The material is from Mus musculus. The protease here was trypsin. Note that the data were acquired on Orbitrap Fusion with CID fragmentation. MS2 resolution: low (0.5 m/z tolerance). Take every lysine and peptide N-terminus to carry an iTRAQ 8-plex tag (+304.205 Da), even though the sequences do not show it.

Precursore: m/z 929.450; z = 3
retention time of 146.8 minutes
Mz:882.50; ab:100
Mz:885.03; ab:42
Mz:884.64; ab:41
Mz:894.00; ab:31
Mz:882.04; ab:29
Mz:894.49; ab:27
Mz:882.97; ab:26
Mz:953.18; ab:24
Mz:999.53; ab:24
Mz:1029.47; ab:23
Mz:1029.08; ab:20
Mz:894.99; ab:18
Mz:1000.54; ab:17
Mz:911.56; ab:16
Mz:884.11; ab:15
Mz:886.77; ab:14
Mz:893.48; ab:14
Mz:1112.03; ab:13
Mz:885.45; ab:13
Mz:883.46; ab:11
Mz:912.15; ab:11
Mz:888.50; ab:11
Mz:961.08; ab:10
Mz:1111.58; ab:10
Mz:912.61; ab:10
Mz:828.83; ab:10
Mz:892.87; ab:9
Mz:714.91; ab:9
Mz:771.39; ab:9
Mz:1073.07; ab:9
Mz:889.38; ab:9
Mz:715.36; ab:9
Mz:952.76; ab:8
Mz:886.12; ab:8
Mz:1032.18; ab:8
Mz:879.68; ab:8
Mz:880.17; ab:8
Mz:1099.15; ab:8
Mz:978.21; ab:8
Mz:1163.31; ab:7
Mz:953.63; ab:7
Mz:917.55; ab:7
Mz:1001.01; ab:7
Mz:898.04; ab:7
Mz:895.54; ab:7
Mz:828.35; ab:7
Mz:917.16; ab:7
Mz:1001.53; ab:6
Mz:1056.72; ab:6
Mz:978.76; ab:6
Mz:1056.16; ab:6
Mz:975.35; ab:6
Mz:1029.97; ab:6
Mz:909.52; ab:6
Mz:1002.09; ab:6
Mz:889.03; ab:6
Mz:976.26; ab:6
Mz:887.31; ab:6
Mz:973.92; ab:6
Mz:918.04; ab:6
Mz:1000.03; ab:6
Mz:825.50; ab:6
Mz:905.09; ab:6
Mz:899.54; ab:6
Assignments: none
Top candidate: not identified